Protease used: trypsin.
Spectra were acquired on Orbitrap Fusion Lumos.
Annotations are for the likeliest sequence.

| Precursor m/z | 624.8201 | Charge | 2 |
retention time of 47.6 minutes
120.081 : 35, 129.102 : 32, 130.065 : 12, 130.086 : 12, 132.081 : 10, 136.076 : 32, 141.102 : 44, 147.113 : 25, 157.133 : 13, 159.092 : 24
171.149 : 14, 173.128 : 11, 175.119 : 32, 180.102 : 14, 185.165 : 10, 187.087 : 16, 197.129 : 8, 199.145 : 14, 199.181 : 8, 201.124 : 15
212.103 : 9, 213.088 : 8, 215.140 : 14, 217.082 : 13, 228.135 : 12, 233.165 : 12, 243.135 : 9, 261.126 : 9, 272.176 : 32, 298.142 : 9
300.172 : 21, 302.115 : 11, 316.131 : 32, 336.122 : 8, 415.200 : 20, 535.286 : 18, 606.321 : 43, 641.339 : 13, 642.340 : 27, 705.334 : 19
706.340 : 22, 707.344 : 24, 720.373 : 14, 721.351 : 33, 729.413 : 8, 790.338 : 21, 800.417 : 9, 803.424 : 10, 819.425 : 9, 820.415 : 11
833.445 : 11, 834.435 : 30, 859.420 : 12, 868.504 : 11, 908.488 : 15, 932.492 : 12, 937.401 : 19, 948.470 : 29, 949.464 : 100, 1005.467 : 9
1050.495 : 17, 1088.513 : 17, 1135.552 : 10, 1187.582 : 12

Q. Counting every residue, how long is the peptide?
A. 11 residues.

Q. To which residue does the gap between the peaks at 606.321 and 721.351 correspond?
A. Observed difference: 115.030. Matching residue: asparagine (N) with deamidation. Residue mass: 115.027.

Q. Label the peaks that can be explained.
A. y9 at 949.464; y6 at 606.321; y7 at 721.351; y1 at 175.119; a2 at 272.176; y8 at 834.435; W immonium at 159.092; b2 at 300.172; b3 at 415.200; y5 at 535.286; y10 at 1135.552

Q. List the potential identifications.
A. LWDLN(deam)AGTTTR 99%

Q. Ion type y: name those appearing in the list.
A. y1, y5, y6, y7, y8, y9 and y10.

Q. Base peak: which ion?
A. At m/z 949.464: y9, corresponding to the last 9 residues (DLNAGTTTR), charge 1+.

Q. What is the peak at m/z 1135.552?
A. The signal at m/z 1135.552 is annotated y10: the last 10 residues (WDLNAGTTTR), charge 1+.

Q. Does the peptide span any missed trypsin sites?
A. None were missed.